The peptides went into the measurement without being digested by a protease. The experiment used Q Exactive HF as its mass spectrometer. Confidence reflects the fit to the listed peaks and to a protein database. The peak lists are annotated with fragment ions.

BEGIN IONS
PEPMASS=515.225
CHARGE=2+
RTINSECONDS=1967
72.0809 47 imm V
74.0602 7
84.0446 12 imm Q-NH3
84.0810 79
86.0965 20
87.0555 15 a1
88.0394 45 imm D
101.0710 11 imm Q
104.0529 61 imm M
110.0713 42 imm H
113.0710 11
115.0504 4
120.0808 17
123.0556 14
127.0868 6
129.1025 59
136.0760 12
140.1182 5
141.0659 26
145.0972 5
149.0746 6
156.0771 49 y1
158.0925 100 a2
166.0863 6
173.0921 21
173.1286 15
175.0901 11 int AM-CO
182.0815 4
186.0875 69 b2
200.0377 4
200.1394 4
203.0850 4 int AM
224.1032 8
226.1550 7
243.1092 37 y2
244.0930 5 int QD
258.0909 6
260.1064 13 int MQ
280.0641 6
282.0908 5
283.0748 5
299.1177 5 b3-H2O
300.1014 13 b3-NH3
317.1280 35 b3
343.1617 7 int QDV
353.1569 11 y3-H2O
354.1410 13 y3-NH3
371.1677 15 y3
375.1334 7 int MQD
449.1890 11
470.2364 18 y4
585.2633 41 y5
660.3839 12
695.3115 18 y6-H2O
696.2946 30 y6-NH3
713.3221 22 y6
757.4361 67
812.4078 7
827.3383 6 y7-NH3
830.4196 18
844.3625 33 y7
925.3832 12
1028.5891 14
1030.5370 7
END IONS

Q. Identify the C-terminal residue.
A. Residue: histidine (H).

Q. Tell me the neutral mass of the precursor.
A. Computed: 1028.435 Da. Method: (m/z − 1.00728) × 2.

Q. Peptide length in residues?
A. Number of residues: 9.

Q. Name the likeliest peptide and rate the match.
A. NAMQDVQSH
Probability: 99%

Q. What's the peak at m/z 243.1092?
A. m/z 243.1092 is labelled y2, which refers to the last 2 residues (SH), charge 1+.

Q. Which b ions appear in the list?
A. b2 and b3.